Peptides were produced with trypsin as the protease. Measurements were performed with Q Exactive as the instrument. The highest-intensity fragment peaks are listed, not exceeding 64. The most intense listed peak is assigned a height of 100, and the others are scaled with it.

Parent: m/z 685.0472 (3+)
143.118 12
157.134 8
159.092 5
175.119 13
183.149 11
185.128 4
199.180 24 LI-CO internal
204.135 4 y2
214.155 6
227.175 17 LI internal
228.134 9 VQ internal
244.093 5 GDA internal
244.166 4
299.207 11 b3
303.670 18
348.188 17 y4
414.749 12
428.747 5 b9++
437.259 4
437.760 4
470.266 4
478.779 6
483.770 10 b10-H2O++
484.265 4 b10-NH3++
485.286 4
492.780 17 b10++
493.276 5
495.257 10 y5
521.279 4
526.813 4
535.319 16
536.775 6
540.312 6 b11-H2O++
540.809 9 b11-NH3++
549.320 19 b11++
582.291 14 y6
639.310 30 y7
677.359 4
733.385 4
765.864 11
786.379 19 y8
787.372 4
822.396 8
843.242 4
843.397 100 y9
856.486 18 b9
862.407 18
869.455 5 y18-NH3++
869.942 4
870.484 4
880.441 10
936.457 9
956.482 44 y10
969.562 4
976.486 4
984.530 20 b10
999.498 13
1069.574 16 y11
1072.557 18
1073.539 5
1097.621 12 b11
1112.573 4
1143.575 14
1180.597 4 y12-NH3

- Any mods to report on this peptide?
  No modification to report.

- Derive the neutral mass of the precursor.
  Computed: 2052.120 Da. Method: (m/z − 1.00728) × 3.

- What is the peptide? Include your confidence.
  KAVSKGDAVQLIGFGSFGSGK, 99%

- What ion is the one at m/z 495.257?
  The identity of the m/z 495.257 peak is y5: the last 5 residues (FGSGK), charge 1+.

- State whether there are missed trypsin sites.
  2, on the C-terminal side of K1 and K5.